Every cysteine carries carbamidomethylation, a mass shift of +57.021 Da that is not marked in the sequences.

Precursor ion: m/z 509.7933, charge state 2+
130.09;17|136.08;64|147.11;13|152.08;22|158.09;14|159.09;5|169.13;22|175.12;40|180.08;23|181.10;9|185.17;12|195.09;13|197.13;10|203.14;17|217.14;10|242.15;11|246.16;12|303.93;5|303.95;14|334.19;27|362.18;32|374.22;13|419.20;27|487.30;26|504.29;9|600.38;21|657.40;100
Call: (pyro)-QLHGLLQAR (confidence 0.99)
PTMs: cyclisation to pyroglutamate on the N-terminus | Molecular formula: C45H75N15O12 | Calculated mass: 1017.5720 Da | Precursor error: +0.1 ppm | Intensity explained: 59% | Cleavages seen: 6 of 8
Assignments: y6 = 657.40, y1 = 175.12, b3 = 362.18, a3 = 334.19, b4 = 419.20, y4 = 487.30, y5 = 600.38, y1-NH3 = 158.09, int HG = 195.09, y3 = 374.22, y2 = 246.16, int LQ = 242.15, a2 = 197.13

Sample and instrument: The sample is from Equus caballus. Synovial fluid treated with hyaluronidase, low-abundance proteins enriched with ProteoMiner beads, on-bead trypsin digestion with RapiGest; nano-LC C18 2 h gradient, Q Exactive HF positive DDA top12 HCD; Progenesis QI label-free quantification. The protein sample was treated with trypsin for digestion.